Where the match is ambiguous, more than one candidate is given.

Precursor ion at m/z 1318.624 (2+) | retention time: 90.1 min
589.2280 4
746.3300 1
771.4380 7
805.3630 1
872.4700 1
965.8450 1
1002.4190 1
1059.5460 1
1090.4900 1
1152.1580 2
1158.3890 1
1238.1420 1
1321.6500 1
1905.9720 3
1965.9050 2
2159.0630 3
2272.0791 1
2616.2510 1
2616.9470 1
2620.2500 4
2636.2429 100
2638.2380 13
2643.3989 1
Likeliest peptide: EFSNQ(deam)VVGQVNVEM(ox)DATPGIDLTR
Probability: 0.35
Close rivals: EFSN(deam)QVVGQVNVEM(ox)DATPGIDLTR (prob. 0.15); other (prob. 0.50)
Same sequence; the site is what is uncertain.
Identified fragments (best match): b5-H2O 589.23, y7 771.44, b7 805.36, y8 872.47, y20 2159.06, prec 2636.24

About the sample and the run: Sample organism: Homo sapiens. Sample details: material: esophageal biopsy. Protein cleavage by trypsin. Mass spectrometer used: timsTOF Pro 2.